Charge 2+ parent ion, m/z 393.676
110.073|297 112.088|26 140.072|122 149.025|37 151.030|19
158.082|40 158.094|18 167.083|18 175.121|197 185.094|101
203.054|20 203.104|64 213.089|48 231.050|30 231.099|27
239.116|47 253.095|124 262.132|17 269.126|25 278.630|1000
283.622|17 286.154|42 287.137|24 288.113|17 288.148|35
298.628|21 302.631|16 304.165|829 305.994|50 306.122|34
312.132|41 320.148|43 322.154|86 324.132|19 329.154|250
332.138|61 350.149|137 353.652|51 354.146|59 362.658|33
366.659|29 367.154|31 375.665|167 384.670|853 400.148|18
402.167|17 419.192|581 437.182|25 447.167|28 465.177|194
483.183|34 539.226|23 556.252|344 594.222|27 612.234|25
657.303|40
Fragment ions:
immonium H: 110.07
immonium R-NH3: 112.09
y1-NH3: 158.09
y1: 175.12
a2: 203.10
b2-H2O: 213.09
b2: 231.10
internal-TH: 239.12
internal-HD: 253.10
y4++: 278.63
y2-H2O: 286.15
y2-NH3: 287.14
y2: 304.17
y5-H2O++: 320.15
y5++: 329.15
b3-H2O: 350.15
internal-THD: 354.15
p-H2O++: 384.67
y3-NH3: 402.17
y3: 419.19
b4-H2O: 465.18
b4: 483.18
y4-NH3: 539.23
y4: 556.25
b5-H2O: 594.22
b5: 612.23
y5: 657.30
Likeliest peptide: ETHDER
Match probability: 98%
Theoretical neutral mass: 785.3304 Da | Explained intensity: 82% | Backbone bonds with an ion: 5 of 5 | Protein's organism: Homo sapiens | Observed mass: 785.337 Da | Order not shown by the fragments: none

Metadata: Sample species: Homo sapiens. The proteins underwent trypsin digestion. Ion dissociation was performed by HCD.